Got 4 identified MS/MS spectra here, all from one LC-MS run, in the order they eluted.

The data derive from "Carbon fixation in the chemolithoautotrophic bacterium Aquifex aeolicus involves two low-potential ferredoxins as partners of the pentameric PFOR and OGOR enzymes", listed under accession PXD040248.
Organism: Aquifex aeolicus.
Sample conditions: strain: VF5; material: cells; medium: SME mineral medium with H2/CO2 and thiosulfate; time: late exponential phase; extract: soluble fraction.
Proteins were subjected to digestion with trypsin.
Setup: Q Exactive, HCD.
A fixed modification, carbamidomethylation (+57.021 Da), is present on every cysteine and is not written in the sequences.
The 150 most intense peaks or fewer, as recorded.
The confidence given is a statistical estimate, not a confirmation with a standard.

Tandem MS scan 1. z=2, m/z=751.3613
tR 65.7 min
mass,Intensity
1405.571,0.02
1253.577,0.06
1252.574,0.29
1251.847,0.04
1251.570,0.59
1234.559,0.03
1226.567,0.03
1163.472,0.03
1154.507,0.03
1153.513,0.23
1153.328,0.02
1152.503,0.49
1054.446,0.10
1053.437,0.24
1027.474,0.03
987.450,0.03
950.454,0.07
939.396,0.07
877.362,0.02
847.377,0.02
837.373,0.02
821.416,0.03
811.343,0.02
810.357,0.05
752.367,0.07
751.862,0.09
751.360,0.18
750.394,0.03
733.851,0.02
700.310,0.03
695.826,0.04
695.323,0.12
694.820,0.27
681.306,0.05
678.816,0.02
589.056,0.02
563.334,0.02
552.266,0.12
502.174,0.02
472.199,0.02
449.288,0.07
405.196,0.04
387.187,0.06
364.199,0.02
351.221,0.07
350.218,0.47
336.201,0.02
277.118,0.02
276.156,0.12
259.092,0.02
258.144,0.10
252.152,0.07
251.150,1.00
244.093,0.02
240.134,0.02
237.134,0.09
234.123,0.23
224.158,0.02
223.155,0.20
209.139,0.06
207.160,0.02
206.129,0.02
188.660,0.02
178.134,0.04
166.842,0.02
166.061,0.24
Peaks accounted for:
mz,ion
276.156,y2 +EK
405.196,y3 +E
552.266,y4 +F
681.306,y5 +E
810.357,y6 +E
939.396,y7 +E
1053.437,y8 +N
1152.503,y9 +V
1251.570,y10 +V
694.820,y11++ +H
251.150,b2 +LH
350.218,b3 +V
449.288,b4 +V
563.334,b5 +N
821.416,b7 +EE
950.454,b8 +E
1226.567,b10 +FE
258.144,y2-H2O
387.187,y3-H2O
1234.559,y10-NH3
223.155,a2
751.360,parent++
209.139,internal HV-CO
237.134,internal HV
244.093,internal NE
259.092,internal EE
277.118,internal EF
336.201,internal HVV
502.174,internal NEEE
224.158,a2 isotope
252.152,b2 isotope
351.221,b3 isotope
695.323,y11++ isotope
695.826,y11++ 2nd isotope
751.862,parent++ isotope
752.367,parent++ 2nd isotope
1054.446,y8 isotope
1153.513,y9 isotope
1154.507,y9 2nd isotope
1252.574,y10 isotope
1253.577,y10 2nd isotope
Best hit: LHVVNEEEFEEK (confidence 99%)
PTMs: none | Chemical formula: C66H100N16O24 | Intensity explained: 85%

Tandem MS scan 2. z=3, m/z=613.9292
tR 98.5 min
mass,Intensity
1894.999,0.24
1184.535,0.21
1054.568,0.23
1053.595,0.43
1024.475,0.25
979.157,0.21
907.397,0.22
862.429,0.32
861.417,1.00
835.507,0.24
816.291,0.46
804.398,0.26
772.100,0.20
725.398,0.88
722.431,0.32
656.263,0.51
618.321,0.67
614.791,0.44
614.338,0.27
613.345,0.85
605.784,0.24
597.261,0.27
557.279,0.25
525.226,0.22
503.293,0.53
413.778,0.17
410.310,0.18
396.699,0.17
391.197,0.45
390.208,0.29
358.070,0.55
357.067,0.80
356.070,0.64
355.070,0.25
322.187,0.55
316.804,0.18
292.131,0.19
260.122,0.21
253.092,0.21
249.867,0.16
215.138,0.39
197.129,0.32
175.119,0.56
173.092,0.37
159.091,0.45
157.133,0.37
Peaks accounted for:
mz,ion
175.119,y1 +R
390.208,y3 +SQ
503.293,y4 +L
618.321,y5 +D
804.398,y6 +W
861.417,y7 +G
1024.475,y8 +Y
1184.535,y9 +C
525.226,b5
656.263,b6 +M
816.291,b7 +C
159.091,imm. W
Best hit: HGVCAMCYGWDLSQR (confidence 99%)
PTMs: only the fixed ones | Chemical formula: C77H114N24O23S3 | Intensity explained: 32%

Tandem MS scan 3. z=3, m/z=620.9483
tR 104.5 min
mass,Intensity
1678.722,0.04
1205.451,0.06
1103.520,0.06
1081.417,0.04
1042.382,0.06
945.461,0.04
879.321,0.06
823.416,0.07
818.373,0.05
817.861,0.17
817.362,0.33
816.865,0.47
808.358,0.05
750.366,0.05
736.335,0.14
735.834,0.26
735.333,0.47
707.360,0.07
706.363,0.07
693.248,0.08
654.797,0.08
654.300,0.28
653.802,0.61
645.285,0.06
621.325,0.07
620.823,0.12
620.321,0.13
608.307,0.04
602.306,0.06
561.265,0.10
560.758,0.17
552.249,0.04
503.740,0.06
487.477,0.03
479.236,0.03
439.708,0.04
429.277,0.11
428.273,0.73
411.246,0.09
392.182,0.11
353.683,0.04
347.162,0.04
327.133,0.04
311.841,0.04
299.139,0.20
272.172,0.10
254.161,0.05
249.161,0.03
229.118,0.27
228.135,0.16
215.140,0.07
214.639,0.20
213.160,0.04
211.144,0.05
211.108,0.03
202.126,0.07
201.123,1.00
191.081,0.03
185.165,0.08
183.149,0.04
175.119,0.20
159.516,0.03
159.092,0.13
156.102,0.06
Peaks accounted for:
mz,ion
175.119,y1 +R
428.273,y3 +PR
214.639,y3++
706.363,y5 +YD
353.683,y5++
439.708,y7++ +GD
503.740,y8++ +Q
560.758,y9++ +N
653.802,y10++ +W
735.333,y11++ +Y
816.865,y12++ +Y
229.118,b2 +DI
392.182,b3 +Y
411.246,y3-NH3
552.249,y9-NH3++
645.285,y10-NH3++
808.358,y12-NH3++
211.108,b2-H2O
201.123,a2
254.161,internal PR
299.139,internal YY-CO
327.133,internal YY
159.092,imm. W
202.126,a2 isotope
215.140,y3++ isotope
429.277,y3 isotope
654.300,y10++ isotope
654.797,y10++ 2nd isotope
735.834,y11++ isotope
736.335,y11++ 2nd isotope
817.362,y12++ isotope
817.861,y12++ 2nd isotope
Best hit: DIYYWNQGDYDPRR (confidence 99%)
PTMs: none | Chemical formula: C84H113N23O26 | Intensity explained: 77%

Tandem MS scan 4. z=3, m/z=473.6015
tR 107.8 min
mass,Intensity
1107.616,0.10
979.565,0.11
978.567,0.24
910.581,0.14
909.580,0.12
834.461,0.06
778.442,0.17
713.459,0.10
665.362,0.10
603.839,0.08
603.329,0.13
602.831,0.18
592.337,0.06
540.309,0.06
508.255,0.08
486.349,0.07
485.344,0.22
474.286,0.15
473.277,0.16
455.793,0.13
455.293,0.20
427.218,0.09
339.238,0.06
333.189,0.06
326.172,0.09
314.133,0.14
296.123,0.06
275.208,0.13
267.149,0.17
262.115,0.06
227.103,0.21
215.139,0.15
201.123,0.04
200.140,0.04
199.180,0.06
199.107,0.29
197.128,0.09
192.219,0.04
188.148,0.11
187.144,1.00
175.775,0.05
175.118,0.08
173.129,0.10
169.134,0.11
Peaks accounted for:
mz,ion
275.208,y2 +KK
665.362,y5 +NEF
333.189,y5++
778.442,y6 +I
978.567,y8 +SI
1107.616,y9 +E
602.831,y10++ +P
215.139,b2 +TI
197.128,b2-H2O
187.144,a2
173.129,internal SI-CO
199.107,internal PE-CO
201.123,internal SI
227.103,internal PE
296.123,internal PES-H2O
314.133,internal PES
427.218,internal IPES
188.148,a2 isotope
603.329,y10++ isotope
979.565,y8 isotope
Best hit: TIPESIINEFKK (confidence 99%)
PTMs: none | Chemical formula: C65H107N15O20 | Intensity explained: 60%
Probably mixed in: FFGGVPVEVPLKK, 3+, precursor 472.95. Ions: y4 485.344, b5 508.255, y6 713.459, y8 909.580